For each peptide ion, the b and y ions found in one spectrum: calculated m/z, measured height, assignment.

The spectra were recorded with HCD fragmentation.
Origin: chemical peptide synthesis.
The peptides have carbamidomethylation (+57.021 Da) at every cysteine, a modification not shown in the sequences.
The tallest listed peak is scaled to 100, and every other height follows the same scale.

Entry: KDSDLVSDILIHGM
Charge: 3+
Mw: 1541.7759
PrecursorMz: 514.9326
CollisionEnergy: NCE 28
m_z: [150.0583, 207.0798, 229.1150, 244.1292, 285.6570, 329.6740, 331.1612, 342.1991, 344.1387, 373.1900, 430.7034, 443.2286, 446.1881, 457.2228, 487.2455, 492.7628, 559.2722, 570.3068, 658.3406, 668.8590, 683.3909, 697.3698, 745.3727, 798.4178, 860.3996, 885.4499, 973.4836, 1086.5677]
relInt: [2, 2, 3, 3, 7, 12, 2, 13, 44, 8, 4, 8, 11, 47, 2, 1, 100, 65, 41, 2, 25, 2, 6, 18, 48, 44, 15, 1]
ion: ["y1", "y2", "y4(2+)", "b2", "y5(2+)", "b6(2+)", "b3", "y6(2+)", "y3", "b7(2+)", "b8(2+)", "y8(2+)", "b4", "y4", "b9(2+)", "y9(2+)", "b5", "y5", "b6", "b12(2+)", "y6", "b13(2+)", "b7", "y7", "b8", "y8", "b9", "b10"]

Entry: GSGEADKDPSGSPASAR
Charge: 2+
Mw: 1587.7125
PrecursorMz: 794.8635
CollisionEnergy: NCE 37
m_z: [175.1190, 331.1248, 402.1619, 501.2780, 517.1889, 536.7727, 588.3100, 629.8047, 645.3315, 722.8368, 732.3635, 760.3108, 829.4163, 944.4432, 1072.5382, 1187.5651, 1258.6022]
relInt: [4, 4, 2, 7, 2, 2, 2, 2, 4, 2, 5, 14, 100, 18, 6, 5, 3]
ion: ["y1", "b4", "b5", "y5", "b6", "y11(2+)", "y6", "y13(2+)", "y7", "y15(2+)", "y8", "b8", "y9", "y10", "y11", "y12", "y13"]

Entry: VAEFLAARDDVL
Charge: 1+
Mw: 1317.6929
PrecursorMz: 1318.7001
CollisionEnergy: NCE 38
m_z: [171.1128, 300.1554, 447.2238, 560.3079, 631.3450, 688.3624, 759.3995, 973.5101, 1019.5520, 1088.5371]
relInt: [59, 100, 32, 12, 10, 9, 11, 27, 19, 78]
ion: ["b2", "b3", "b4", "b5", "b6", "y6", "y7", "b9", "y9", "b10"]

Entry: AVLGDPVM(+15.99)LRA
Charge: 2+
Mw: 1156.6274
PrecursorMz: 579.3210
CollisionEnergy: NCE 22
m_z: [171.1128, 246.1561, 284.1969, 341.2183, 351.7020, 359.2401, 409.2155, 437.7262, 456.2453, 494.2682, 506.2755, 534.7972, 605.3439, 652.3665, 702.3967, 799.4019, 817.4236, 874.4451, 912.4859, 987.5292]
relInt: [39, 3, 20, 8, 9, 4, 4, 2, 34, 100, 6, 7, 2, 2, 65, 2, 14, 46, 2, 24]
ion: ["b2", "y2", "b3", "b4", "y6(2+)", "y3", "y7(2+)", "y8(2+)", "b5", "y9(2+)", "y4", "b10(2+)", "y5", "b7", "y6", "b8", "y7", "y8", "b9", "y9"]

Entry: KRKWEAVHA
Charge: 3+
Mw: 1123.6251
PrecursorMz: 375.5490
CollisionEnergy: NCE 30
m_z: [207.1528, 227.1139, 285.2033, 326.1823, 364.7137, 397.2194, 400.2323, 413.2983, 420.7218, 449.7665, 498.7723, 518.2960, 526.2620, 728.4202, 799.4573, 898.5258]
relInt: [2, 100, 16, 16, 13, 29, 56, 13, 6, 93, 13, 28, 25, 7, 12, 6]
ion: ["b3(2+)", "y2", "b2", "y3", "b5(2+)", "y4", "b6(2+)", "b3", "y7(2+)", "b7(2+)", "y8(2+)", "b8(2+)", "y5", "b5", "b6", "b7"]

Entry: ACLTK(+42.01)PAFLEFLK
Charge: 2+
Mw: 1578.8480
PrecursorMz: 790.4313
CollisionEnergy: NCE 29
m_z: [147.1128, 232.0750, 260.1969, 345.1591, 407.2653, 446.2068, 536.3079, 567.8315, 616.3123, 649.3920, 867.4974, 964.5502, 1134.6558, 1235.7035, 1348.7875]
relInt: [4, 43, 4, 15, 8, 7, 3, 4, 4, 6, 3, 100, 16, 17, 9]
ion: ["y1", "b2", "y2", "b3", "y3", "b4", "y4", "y9(2+)", "b5", "y5", "y7", "y8", "y9", "y10", "y11"]